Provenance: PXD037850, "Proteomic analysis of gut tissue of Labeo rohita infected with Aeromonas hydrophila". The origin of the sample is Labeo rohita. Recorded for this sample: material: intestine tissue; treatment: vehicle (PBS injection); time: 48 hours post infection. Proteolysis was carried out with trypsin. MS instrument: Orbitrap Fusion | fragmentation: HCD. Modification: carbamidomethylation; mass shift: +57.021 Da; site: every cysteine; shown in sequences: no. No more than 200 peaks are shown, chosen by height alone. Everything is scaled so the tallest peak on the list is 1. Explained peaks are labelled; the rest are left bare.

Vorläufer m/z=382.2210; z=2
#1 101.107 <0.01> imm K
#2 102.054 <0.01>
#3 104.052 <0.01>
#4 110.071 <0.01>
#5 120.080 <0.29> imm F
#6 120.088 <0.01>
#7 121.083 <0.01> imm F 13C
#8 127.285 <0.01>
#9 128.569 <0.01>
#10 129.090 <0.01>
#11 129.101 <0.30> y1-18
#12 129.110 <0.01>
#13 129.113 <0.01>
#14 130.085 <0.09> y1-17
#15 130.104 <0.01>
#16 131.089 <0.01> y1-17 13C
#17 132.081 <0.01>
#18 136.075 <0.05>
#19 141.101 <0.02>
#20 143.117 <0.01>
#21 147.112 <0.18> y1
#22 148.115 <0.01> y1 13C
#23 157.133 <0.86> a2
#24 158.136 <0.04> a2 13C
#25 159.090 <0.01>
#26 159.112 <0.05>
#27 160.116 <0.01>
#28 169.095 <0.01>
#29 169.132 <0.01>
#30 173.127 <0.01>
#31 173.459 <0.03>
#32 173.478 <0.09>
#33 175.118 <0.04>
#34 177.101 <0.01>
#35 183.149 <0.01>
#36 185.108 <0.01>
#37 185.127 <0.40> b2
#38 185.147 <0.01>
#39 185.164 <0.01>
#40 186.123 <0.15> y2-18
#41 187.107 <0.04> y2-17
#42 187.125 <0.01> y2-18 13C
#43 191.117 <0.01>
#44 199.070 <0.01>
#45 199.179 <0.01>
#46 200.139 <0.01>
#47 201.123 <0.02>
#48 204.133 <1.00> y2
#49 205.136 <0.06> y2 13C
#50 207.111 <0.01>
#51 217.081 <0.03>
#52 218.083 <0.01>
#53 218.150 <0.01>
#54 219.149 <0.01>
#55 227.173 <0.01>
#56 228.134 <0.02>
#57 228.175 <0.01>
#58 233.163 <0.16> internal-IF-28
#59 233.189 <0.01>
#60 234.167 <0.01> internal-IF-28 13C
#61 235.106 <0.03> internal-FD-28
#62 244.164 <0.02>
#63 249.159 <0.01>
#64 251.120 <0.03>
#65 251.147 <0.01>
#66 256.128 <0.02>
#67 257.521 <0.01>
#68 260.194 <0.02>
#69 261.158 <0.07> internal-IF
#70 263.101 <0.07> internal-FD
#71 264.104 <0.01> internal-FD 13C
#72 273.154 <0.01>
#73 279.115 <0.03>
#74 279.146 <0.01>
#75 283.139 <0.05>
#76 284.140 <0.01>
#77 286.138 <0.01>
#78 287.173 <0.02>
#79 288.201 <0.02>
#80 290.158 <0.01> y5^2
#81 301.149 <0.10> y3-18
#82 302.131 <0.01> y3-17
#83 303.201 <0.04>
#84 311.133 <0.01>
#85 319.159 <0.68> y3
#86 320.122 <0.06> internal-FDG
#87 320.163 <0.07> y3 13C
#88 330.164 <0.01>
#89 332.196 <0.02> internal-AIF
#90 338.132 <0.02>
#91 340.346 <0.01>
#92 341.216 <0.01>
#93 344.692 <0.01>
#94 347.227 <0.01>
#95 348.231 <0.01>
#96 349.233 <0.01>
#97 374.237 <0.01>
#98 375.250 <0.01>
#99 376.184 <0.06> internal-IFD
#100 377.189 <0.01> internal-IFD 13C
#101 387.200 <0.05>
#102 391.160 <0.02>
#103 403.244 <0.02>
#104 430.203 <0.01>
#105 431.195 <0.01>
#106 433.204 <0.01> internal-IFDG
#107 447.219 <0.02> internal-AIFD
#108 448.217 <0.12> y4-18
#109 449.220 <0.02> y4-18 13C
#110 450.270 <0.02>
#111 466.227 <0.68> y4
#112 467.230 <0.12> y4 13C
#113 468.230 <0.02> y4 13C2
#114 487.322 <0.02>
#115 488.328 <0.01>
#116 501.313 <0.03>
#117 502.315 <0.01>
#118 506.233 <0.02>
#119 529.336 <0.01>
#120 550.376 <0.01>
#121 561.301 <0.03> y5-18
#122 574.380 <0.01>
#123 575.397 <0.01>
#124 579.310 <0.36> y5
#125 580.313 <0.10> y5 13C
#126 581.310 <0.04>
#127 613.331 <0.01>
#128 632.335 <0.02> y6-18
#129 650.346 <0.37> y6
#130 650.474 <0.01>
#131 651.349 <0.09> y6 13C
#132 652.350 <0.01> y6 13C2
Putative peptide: LAIFDGK (prob. 99%)
PTMs: none
Theoretical neutral mass: 762.4276 Da
Precursor error: -0.2 ppm
Matched intensity: 83%
Bonds covered: 6 of 6
Observed mass: 762.427 Da